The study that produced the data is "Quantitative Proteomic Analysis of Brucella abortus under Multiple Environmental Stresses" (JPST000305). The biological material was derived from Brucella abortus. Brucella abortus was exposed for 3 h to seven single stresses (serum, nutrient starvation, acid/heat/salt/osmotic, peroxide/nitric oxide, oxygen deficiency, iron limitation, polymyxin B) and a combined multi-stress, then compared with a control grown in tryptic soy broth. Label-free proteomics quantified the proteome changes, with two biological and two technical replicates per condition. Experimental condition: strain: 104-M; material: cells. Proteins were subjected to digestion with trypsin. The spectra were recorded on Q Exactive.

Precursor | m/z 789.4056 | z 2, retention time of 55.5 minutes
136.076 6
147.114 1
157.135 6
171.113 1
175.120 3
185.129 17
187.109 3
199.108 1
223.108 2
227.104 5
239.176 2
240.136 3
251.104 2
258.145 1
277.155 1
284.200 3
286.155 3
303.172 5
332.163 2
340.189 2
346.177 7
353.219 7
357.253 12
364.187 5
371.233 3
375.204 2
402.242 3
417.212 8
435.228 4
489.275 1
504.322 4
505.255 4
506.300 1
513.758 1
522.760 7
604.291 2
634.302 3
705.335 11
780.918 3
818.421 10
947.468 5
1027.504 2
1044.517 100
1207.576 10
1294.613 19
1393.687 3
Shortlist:
1) LAVSYPEIAEMQAR | firm
Modified residues: none | Molecular formula: C69H112N18O22S | Calculated mass: 1576.7919 Da | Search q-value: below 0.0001 | Taxon: Brucella abortus | Residues the ladder does not order: L1-A2, M11-A13
Assigned peaks: 136.076 imm Y | 157.135 a2+ | 171.113 int AV | 175.120 y1+ | 185.129 b2+ | 187.109 int VS | 199.108 int PE-CO | 223.108 int SY-CO | 227.104 int PE | 240.136 int AVS-H2O | 251.104 int SY | 258.145 int AVS | 284.200 b3+ | 340.189 int PEI | 353.219 b4-H2O+ | 371.233 b4+ | 505.255 y4+ | 513.758 y9-H2O++ | 522.760 y9++ | 604.291 y10++ | 634.302 y5+ | 705.335 y6+ | 818.421 y7+ | 947.468 y8+ | 1027.504 y9-NH3+ | 1044.517 y9+ | 1207.576 y10+ | 1294.613 y11+ | 1393.687 y12+